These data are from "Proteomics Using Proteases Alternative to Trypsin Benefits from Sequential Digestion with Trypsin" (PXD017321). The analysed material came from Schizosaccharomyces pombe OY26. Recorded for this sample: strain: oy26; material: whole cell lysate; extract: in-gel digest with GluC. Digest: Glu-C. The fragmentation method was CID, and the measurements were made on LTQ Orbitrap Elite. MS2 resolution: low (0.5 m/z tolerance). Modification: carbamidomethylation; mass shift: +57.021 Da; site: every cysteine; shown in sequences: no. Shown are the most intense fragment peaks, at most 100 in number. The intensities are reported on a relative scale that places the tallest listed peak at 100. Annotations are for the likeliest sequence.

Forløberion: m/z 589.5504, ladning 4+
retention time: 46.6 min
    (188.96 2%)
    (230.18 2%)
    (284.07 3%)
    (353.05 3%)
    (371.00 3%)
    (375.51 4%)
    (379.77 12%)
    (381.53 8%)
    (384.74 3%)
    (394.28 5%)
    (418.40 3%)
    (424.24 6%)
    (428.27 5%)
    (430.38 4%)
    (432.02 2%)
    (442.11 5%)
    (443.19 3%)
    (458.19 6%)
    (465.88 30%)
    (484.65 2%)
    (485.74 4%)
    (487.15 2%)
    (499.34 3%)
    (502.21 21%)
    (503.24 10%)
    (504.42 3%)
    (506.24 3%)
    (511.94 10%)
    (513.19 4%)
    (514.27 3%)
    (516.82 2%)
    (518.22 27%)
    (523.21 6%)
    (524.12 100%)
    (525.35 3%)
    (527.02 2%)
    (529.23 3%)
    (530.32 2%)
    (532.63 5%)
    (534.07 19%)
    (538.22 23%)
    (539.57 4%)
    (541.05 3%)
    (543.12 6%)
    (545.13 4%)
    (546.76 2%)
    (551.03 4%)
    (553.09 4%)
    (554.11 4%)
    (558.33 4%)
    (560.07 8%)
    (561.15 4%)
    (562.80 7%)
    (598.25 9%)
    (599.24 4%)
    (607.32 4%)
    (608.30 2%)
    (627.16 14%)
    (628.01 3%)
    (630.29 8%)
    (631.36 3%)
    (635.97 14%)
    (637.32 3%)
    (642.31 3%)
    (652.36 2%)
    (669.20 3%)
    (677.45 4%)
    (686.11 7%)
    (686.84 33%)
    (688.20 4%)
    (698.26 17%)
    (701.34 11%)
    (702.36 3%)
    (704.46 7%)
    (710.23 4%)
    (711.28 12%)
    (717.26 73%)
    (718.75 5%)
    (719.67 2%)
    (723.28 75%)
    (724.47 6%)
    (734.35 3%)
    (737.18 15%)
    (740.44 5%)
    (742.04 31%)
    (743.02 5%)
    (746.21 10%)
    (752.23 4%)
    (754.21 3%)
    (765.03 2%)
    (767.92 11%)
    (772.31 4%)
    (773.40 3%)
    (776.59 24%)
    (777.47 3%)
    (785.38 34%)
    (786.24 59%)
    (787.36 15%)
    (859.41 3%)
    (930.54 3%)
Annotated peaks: 502.21 y4 | 630.29 y5 +K | 701.34 y6 +A | 772.31 y7 +A | 859.41 y8 +S | 930.54 y9 +A | 465.88 y9++ | 635.97 y12++ +QPD | 686.84 y13++ +T | 737.18 y14++ +T | 785.38 y15++ +P | 524.12 y15+++ | 723.28 y21+++ | 188.96 b2 +TS | 558.33 b6 | 786.24 b8 +EV | 598.25 b12-H2O++ | 631.36 y5 M+1 | 702.36 y6 M+1 | 787.36 b8 M+1
Peptide: TSGPSKEVPTTQPDASAAKPRTE
Assignment confidence: 0.99
Other possibilities: none in contention
Modifications: none | Backbone bonds with an ion: 12 of 22 | From protein: Protein sum2 (sum2, Q9HGL3) | Residues: 285-307 | Taxon: Schizosaccharomyces pombe | Precursor neutral mass: 2354.172 Da | Stretches of unproven order: T1-S2, G3-K6, E7-V8, Q12-D14, P20-E23